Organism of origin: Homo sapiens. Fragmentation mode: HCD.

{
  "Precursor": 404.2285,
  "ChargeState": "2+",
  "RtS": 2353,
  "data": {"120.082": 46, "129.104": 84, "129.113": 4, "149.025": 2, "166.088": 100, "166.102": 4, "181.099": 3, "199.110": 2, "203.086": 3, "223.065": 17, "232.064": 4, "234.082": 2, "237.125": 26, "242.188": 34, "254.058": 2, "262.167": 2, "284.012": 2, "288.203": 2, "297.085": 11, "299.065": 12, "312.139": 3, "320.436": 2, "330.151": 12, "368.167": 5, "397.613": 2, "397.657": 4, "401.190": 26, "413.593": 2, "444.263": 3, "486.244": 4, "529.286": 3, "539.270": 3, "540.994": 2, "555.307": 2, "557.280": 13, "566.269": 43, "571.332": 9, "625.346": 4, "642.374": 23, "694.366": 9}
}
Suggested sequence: LKPTMAF - 95%
Mods: none
Molecular formula: C38H62N8O9S
Source protein: Hydroxysteroid dehydrogenase-like protein 2 (HSDL2, Q6YN16)
Location: 384-390
Measured neutral mass: 806.442 Da
Order not shown by the fragments: P3-T4
Peaks accounted for: immonium F (120.08) | y1 (166.09) | internal-PT-H2O (181.10) | internal-PT (199.11) | internal-MA (203.09) | y2 (237.13) | b2 (242.19) | internal-PTM-H2O (312.14) | internal-PTM (330.15) | y3 (368.17) | internal-PTMA (401.19) | y5 (566.27) | b5 (571.33) | b6-NH3 (625.35) | b6 (642.37) | y6 (694.37)